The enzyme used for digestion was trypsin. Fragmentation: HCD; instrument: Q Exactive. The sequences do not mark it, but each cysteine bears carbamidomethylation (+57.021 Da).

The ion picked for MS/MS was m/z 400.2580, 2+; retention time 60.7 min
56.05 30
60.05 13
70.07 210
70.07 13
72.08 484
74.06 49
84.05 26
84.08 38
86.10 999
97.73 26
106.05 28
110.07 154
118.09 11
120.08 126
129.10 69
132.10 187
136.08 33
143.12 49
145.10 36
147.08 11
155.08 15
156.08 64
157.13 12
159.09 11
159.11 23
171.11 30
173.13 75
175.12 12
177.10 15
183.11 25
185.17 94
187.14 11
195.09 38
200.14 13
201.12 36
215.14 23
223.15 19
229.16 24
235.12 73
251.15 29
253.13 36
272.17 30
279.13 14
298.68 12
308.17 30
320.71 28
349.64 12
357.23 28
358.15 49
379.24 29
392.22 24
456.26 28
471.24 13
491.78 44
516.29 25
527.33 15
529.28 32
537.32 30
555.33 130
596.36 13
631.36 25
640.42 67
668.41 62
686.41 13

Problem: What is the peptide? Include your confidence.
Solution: LSRPTIL (prob. 90%)

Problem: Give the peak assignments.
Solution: {"60.05": "imm(S)", "70.07": "imm(P)", "74.06": "imm(T)", "86.10": "imm(L/I)", "132.10": "y1+", "173.13": "a2+", "183.11": "b2-H2O+", "187.14": "int(TI-CO)", "201.12": "b2+", "215.14": "int(TI)", "357.23": "b3+", "527.33": "a5+", "537.32": "b5-H2O+", "555.33": "b5+", "640.42": "a6+", "668.41": "b6+"}

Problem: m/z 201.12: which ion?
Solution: m/z 201.12: b2+, the first 2 residues (LS), charge 1+.